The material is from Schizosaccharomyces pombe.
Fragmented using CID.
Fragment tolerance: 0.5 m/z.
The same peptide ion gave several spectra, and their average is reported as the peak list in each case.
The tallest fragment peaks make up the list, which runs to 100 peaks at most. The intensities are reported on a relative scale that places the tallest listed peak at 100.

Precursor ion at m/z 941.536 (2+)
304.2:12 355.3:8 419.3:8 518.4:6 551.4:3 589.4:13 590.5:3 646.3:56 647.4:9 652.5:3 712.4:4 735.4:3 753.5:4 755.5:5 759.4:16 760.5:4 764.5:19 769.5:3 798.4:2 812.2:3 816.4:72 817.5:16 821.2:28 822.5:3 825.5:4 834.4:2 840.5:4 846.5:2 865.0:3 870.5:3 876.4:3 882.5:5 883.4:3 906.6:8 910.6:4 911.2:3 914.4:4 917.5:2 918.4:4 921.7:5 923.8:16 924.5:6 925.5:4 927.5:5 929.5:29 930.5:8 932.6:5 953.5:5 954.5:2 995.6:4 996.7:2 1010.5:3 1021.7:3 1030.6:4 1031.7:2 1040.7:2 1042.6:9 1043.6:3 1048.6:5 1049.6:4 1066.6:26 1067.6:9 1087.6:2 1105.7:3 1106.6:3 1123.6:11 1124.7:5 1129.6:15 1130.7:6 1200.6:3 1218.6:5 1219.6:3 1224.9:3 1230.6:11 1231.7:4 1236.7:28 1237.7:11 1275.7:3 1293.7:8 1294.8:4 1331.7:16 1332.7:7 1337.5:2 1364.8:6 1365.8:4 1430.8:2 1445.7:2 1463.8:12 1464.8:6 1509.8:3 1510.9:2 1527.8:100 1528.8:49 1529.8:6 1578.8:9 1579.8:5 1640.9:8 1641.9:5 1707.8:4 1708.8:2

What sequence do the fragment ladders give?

The precursor at m/z 941.536 with charge 2+ has a neutral mass of 1881.057 Da.

y-ion ladder, read starting at the C-terminus, from H2O plus a proton (19.018):
y2 304.2: +285.2 = a gap, perhaps E + R, or V + W
y3 419.3: +115.1 = D
y5 589.4: +170.1 = a gap, perhaps A + V, or G + L/I
y6 646.3: +56.9 = G
y7 759.4: +113.1 = L/I
y8 816.4: +57.0 = G
y9 929.5: +113.1 = L/I
y10 1042.6: +113.1 = L/I
y11 1129.6: +87.0 = S
y12 1230.6: +101.0 = T
y13 1331.7: +101.1 = T
y14 1430.8: +99.1 = V
y15 1527.8: +97.0 = P
y16 1640.9: +113.1 = L/I
Final y -> MH+: 241.2 = a gap, perhaps K/Q + L/I

Starting from a proton (1.007), the b series reads from the N-terminus:
b? 355.3: +354.3 = a stretch of undetermined residues
b? 551.4: +196.1 = a gap, perhaps P + V
b? 652.5: +101.1 = T
b? 753.5: +101.0 = T
b? 840.5: +87.0 = S
b? 953.5: +113.0 = L/I
b? 1066.6: +113.1 = L/I
b? 1123.6: +57.0 = G
b? 1236.7: +113.1 = L/I
b? 1293.7: +57.0 = G
b? 1364.8: +71.1 = A
b? 1463.8: +99.0 = V
b? 1578.8: +115.0 = D
Taking water and the last b ion from MH+ leaves 285.3 = a gap, perhaps E + R, or V + W

Partial sequence: (241.2 Da)LPVTTSLLGLGAVD(285.2 Da). Mass does not tell L from I, so L stands for either.

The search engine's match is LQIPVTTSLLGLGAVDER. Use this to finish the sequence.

Gap 241.2 -> LQ (241.143)
Gap 285.2 -> ER (285.144)
Peptide mass: 1881.057 Da (calculated).

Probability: 0.99
Peak annotations:
- 1527.8: y15
- 816.4: y8
- 646.3: y6
- 1528.8: y15 isotope
- 929.5: y9
- 1236.7: b12
- 821.2: y16 2+
- 1066.6: b10
- 764.5: y15 2+
- 1331.7: y13
- 759.4: y7
- 817.5: y8 isotope
- 1129.6: y11
- 589.4: y5
- 1463.8: b15
- 304.2: y2
- 1230.6: y12
- 1123.6: b11
- 1237.7: b12 isotope
- 1042.6: y10
- 1578.8: b16
- 1067.6: b10 isotope
- 647.4: y6 isotope
- 1293.7: b13
- 419.3: y3
- 930.5: y9 isotope
- 1640.9: y16
- 355.3: b3
- 1332.7: y13 isotope
- 1364.8: b14
- 1464.8: b15 isotope
- 1130.7: y11 isotope
- 1048.6: b10-H2O
- 1579.8: b16 isotope
- 1124.7: b11 isotope
- 1641.9: y16 isotope
- 953.5: b9
- 932.6: prec-H2O 2+
- 840.5: b8
- 1231.7: y12 isotope
- 753.5: b7
- 760.5: y7 isotope
- 1294.8: b13 isotope
- 1365.8: b14 isotope
- 1043.6: y10 isotope
- 1105.7: b11-H2O
- 551.4: b5
- 822.5: b8-H2O
- 1509.8: y15-H2O
- 652.5: b6
- 590.5: y5 isotope
- 1275.7: b13-H2O
- 735.4: b7-H2O
- 954.5: b9 isotope
- 1430.8: y14
- 1510.9: y15-H2O isotope
- 798.4: y8-H2O